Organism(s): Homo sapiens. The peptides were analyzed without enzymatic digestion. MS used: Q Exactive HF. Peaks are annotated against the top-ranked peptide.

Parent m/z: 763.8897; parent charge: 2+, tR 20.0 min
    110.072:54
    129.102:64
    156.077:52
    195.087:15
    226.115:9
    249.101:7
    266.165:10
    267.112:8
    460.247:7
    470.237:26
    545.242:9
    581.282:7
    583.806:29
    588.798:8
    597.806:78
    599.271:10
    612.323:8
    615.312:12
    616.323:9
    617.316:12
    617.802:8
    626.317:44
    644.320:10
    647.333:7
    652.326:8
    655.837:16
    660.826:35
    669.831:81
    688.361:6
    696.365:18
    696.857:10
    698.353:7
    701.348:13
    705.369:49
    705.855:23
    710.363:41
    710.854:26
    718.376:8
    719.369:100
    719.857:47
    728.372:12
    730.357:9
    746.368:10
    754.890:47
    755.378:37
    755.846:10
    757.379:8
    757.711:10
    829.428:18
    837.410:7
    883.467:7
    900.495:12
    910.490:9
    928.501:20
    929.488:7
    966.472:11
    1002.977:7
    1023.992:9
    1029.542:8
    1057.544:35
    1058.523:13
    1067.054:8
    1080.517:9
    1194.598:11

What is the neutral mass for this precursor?
The expression (m/z − 1.00728) × 2 evaluates to 1525.765 Da.

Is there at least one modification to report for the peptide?
Yes, the peptide is modified: cyclisation to pyroglutamate on the N-terminus.

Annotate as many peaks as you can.
470.237 y(5)
599.271 y(6) +E
698.353 y(7) +V
883.467 y(9) +GK
545.242 b(4)
644.320 b(5) +V
701.348 b(6) +G
829.428 b(7) +K
928.501 b(8) +V
1057.544 b(9) +E
1194.598 b(10) +H
597.806 b(10)++
626.317 b(11)++ +G
669.831 b(12)++ +S
719.369 b(13)++ +V
910.490 b(8)-H2O
588.798 b(10)-H2O++
617.316 b(11)-H2O++
617.802 b(11)-NH3++
660.826 b(12)-H2O++
710.363 b(13)-H2O++
710.854 b(13)-NH3++
616.323 a(5)
754.890 precursor-H2O++
755.378 precursor-NH3++
195.087 internal HG
110.072 H immonium

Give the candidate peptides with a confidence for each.
#1 [-17.0265]-QYNRVGKVEHGSVA: 0.99

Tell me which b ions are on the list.
b4, b5, b6, b7, b8, b9, b10, b11, b12 and b13.

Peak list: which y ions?
y5, y6, y7 and y9.

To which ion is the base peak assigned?
The peak at m/z 719.369 is the ion b(13)++, which here means the first 13 residues (QYNRVGKVEHGSV), charge 2+.